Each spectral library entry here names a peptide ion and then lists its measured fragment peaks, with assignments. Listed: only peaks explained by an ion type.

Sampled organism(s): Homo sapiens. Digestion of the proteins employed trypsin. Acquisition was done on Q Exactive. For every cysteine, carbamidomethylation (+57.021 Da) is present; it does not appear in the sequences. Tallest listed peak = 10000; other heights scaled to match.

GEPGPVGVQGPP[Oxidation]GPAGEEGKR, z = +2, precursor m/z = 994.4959
155.082;303 <int. PG>
171.076;476 <int. P[Oxidation]G>
175.119;723 <y1>
351.203;922 <int. PGPV>
360.236;466 <y3>
408.223;470 <int. PGPVG>
489.276;377 <y4>
507.294;706 <int. PGPVGV>
519.258;273 <b6-H2O>
555.784;218 <y11(2+)>
675.343;596 <y6>
693.356;568 <b8>
726.363;464 <y15(2+)>
821.417;427 <b9>
824.428;1149 <y17(2+)>
843.431;357 <y8>
852.935;472 <y18(2+)>
878.438;371 <b10>
892.461;352 <y19-H2O(2+)>
892.950;646 <y19-NH3(2+)>
900.448;291 <y9>
901.462;10000 <y19(2+)>
985.489;298 <precursor-H2O(2+)>
985.985;416 <precursor-NH3(2+)>
1013.501;609 <y10>
1110.552;2524 <y11>
1167.574;3120 <y12>
1277.610;259 <y13-H2O>
1278.609;915 <y13-NH3>
1295.631;2058 <y13>
1394.700;541 <y14>
1451.723;1746 <y15>
1647.843;218 <y17>
1704.858;353 <y18>
ID confidence: 0.90

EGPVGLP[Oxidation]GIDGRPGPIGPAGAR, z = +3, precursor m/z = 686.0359
155.081;191 <int. GP>
169.133;1050 <int. PV-CO>
171.076;131 <int. P[Oxidation]G>
175.119;282 <y1>
187.071;149 <b2>
197.128;247 <int. PV>
254.149;557 <int. GPV>
266.113;669 <b3-H2O>
284.124;171 <b3>
365.181;639 <b4-H2O>
367.235;154 <int. PVGL>
399.188;133 <int. P[Oxidation]GID>
412.221;125 <a5>
422.202;1584 <b5-H2O>
440.212;287 <b5>
528.288;134 <y6>
535.287;127 <b6-H2O>
553.313;2837 <y12(2+)>
610.825;307 <y13(2+)>
612.312;254 <int. P[Oxidation]GIDGR>
667.370;135 <y14(2+)>
695.880;443 <y15(2+)>
743.405;240 <y16-H2O(2+)>
743.892;576 <y16-NH3(2+)>
752.404;10000 <y16(2+)>
808.944;827 <y17(2+)>
828.948;113 <y18-NH3(2+)>
837.456;4104 <y18(2+)>
886.990;455 <y19(2+)>
892.500;791 <y10>
935.511;106 <y20(2+)>
936.019;141 <y20(2+)+i>
1203.625;122 <y13-NH3>
ID confidence: 0.90